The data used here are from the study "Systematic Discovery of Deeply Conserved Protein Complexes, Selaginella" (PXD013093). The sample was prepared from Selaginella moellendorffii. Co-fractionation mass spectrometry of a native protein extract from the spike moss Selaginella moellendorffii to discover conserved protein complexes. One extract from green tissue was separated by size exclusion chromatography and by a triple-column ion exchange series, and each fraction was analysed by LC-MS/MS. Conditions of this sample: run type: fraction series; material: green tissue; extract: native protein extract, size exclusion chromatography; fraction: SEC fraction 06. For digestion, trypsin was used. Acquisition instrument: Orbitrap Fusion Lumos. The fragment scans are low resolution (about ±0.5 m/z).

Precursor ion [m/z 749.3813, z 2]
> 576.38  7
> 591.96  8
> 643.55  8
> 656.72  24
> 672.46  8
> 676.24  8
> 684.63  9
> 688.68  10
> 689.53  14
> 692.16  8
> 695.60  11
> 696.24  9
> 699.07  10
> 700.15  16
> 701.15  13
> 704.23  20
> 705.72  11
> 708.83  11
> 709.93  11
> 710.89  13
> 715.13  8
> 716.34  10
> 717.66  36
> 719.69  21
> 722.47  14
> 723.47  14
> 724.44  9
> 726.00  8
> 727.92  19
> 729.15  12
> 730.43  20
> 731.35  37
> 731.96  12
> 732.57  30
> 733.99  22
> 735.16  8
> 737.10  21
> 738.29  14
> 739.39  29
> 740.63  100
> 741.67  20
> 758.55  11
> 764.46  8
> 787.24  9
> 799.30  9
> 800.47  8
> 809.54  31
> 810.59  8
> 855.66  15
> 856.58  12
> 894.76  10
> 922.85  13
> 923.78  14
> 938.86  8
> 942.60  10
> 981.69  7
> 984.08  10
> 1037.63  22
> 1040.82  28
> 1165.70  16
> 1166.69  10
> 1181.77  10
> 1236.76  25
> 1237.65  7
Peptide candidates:
1) GEAAEGKDPSPAALGK (99%)
Modified residues: none
Precursor error: +0.6 ppm
Share of listed intensity explained: 11%
Backbone bonds with an ion: 5 of 15
Residues the ladder does not order: G1-E2, A3-E5, G6-D8, P9-S10, P11-A13, L14-K16
Interpreted peaks:
> 576.38  7 = ?
> 591.96  8 = ?
> 643.55  8 = y7 or b7
> 656.72  24 = y14^2+
> 672.46  8 = ?
> 676.24  8 = ?
> 684.63  9 = ?
> 688.68  10 = ?
> 689.53  14 = ?
> 692.16  8 = ?
> 695.60  11 = ?
> 696.24  9 = ?
> 699.07  10 = ?
> 700.15  16 = ?
> 701.15  13 = ?
> 704.23  20 = ?
> 705.72  11 = ?
> 708.83  11 = ?
> 709.93  11 = ?
> 710.89  13 = ?
> 715.13  8 = ?
> 716.34  10 = ?
> 717.66  36 = ?
> 719.69  21 = ?
> 722.47  14 = ?
> 723.47  14 = ?
> 724.44  9 = ?
> 726.00  8 = ?
> 727.92  19 = ?
> 729.15  12 = ?
> 730.43  20 = ?
> 731.35  37 = ?
> 731.96  12 = ?
> 732.57  30 = ?
> 733.99  22 = ?
> 735.16  8 = ?
> 737.10  21 = ?
> 738.29  14 = ?
> 739.39  29 = ?
> 740.63  100 = ?
> 741.67  20 = ?
> 758.55  11 = b8
> 764.46  8 = ?
> 787.24  9 = ?
> 799.30  9 = ?
> 800.47  8 = ?
> 809.54  31 = ?
> 810.59  8 = ?
> 855.66  15 = y9 or b9
> 856.58  12 = ?
> 894.76  10 = ?
> 922.85  13 = ?
> 923.78  14 = ?
> 938.86  8 = ?
> 942.60  10 = b10
> 981.69  7 = ?
> 984.08  10 = ?
> 1037.63  22 = ?
> 1040.82  28 = y11
> 1165.70  16 = ?
> 1166.69  10 = ?
> 1181.77  10 = b13
> 1236.76  25 = ?
> 1237.65  7 = ?